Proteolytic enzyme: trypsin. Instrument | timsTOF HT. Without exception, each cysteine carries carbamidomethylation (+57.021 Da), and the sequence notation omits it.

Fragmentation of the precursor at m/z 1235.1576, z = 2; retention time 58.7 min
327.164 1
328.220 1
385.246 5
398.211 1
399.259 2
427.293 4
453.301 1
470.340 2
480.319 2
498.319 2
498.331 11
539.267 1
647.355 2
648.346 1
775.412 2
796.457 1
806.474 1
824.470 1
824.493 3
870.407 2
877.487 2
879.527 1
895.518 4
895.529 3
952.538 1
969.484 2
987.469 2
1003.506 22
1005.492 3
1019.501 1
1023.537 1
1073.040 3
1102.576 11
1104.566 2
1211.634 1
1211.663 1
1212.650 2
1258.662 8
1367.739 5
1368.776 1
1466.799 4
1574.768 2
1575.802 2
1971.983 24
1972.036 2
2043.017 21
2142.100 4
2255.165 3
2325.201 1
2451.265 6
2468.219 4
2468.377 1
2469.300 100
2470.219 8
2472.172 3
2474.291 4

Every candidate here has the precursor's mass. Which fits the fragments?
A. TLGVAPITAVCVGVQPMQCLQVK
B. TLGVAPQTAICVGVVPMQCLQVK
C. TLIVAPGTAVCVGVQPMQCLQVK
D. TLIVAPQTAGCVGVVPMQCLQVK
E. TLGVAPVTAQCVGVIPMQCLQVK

The peptide is TLIVAPQTAGCVGVVPMQCLQVK (D). Matched b and y ions: 6 for A, 10 for B, 12 for C, 19 for D and 5 for E.

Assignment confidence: high
Peak annotations:
327.164	int PQT
328.220	b3
427.293	b4
480.319	b5-H2O
498.331	b5
647.355	y5
775.412	y6
806.474	b8-H2O
824.493	b8
895.529	b9
952.538	b10
1003.506	y8
1102.576	y9
1211.634	b12
1258.662	y11
1367.739	b14
1466.799	b15
1574.768	y14
1971.983	y18
2043.017	y19
2142.100	y20
2255.165	y21
2469.300	prec